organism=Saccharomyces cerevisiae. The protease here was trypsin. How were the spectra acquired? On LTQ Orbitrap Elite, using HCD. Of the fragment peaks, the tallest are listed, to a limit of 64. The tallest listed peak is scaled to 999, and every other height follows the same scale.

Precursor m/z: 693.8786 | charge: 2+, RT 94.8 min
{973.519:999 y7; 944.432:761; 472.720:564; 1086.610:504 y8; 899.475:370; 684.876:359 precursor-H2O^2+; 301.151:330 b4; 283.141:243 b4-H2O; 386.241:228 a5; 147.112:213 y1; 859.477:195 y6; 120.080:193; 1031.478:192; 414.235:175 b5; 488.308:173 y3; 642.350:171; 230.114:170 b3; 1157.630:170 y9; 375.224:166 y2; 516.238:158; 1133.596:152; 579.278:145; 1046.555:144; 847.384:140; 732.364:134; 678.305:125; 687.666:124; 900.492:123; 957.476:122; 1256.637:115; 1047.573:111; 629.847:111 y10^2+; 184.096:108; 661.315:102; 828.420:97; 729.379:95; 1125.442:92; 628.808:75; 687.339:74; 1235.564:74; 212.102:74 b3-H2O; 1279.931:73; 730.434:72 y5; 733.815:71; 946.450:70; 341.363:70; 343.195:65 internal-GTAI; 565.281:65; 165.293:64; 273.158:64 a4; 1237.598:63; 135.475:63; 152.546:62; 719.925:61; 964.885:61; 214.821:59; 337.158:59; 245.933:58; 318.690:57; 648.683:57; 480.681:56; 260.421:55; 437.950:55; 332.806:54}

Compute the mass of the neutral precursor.
A neutral mass of 1385.743 Da follows from (m/z − 1.00728) × 2.

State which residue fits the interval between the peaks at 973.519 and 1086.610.
The step is 113.091; leucine or isoleucine (L/I) has residue mass 113.084 and matches it.

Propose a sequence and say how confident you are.
AGTAINEEILK[Succinyl]K
Estimated probability: 0.90

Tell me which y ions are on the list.
y1, y2, y3, y5, y6, y7, y8, y9 and y10.

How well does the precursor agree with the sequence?
With a calculated m/z of 693.8774, the error comes to +1.8 ppm.